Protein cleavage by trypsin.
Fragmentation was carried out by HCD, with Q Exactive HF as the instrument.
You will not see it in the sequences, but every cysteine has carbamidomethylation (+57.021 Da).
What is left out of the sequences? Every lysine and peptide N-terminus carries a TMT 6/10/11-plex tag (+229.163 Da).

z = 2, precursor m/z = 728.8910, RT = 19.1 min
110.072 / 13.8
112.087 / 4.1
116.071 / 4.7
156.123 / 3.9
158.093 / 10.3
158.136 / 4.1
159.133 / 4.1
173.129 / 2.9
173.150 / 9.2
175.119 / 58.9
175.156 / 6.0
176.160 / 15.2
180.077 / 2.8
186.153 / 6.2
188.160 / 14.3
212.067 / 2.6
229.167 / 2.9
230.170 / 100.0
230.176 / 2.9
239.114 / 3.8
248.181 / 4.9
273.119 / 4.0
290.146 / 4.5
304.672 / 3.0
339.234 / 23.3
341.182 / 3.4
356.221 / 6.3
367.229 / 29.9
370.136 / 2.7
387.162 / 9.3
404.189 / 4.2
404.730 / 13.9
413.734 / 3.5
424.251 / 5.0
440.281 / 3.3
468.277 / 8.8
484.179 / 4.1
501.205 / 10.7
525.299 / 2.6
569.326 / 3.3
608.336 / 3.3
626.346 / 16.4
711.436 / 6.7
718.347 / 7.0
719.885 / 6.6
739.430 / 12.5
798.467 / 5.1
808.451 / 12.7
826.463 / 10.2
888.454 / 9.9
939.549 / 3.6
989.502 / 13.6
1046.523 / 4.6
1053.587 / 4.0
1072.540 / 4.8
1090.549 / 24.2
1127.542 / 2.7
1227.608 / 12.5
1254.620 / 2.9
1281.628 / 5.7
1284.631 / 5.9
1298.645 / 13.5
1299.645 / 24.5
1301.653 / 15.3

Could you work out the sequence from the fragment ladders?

Precursor neutral mass is 1455.767 Da (m/z 728.8910, charge state 2+).

Reading from the C-terminal end, the y series starts at water plus a proton (19.018):
y1 175.119: +156.101 = R
y2 290.146: +115.027 = D
y3 404.189: +114.043 = N
y? 718.347: +314.158 = a gap that this step does not resolve
y? 888.454: +170.107 = maybe A + V, or G + L/I; order not shown
y? 989.502: +101.048 = T
y? 1090.549: +101.047 = T
Difference between MH+ and the last y ion: 366.23 = H with the terminal +229.16

b ladder from the N-terminus, baseline proton = 1.007:
b1 367.229: +366.222 = H with the terminal +229.16
b2 468.277: +101.048 = T
b3 569.326: +101.049 = T
b4 626.346: +57.020 = G
b5 739.430: +113.084 = L/I
b6 826.463: +87.033 = S
b7 939.549: +113.086 = L/I
b8 1053.587: +114.038 = N
(MH+ - H2O) less the final b ion: 385.18 = a gap that this step does not resolve

The assignment is HTTGLSLNNDR, and calculation gives its mass as 1455.763 Da. Caveat: nothing in these steps tells L from I.

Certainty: 0.99
Ions assigned: 110.072 [Imm-H] | 112.087 [Imm-R-17] | 158.093 [y1-17] | 175.119 [y1] | 230.170 [cleaved tag] | 273.119 [y2-17] | 290.146 [y2] | 339.234 [a1] | 367.229 [b1] | 387.162 [y3-17] | 404.189 [y3] | 404.730 [b6-18^2] | 413.734 [b6^2] | 440.281 [a2] | 468.277 [b2] | 501.205 [y4-17] | 569.326 [b3] | 608.336 [b4-18] | 626.346 [b4] | 711.436 [a5] | 718.347 [y6] | 719.885 [precursor-18^2] | 739.430 [b5] | 798.467 [a6] | 808.451 [b6-18] | 826.463 [b6] | 888.454 [y8] | 939.549 [b7] | 989.502 [y9] | 1053.587 [b8] | 1072.540 [y10-18] | 1090.549 [y10]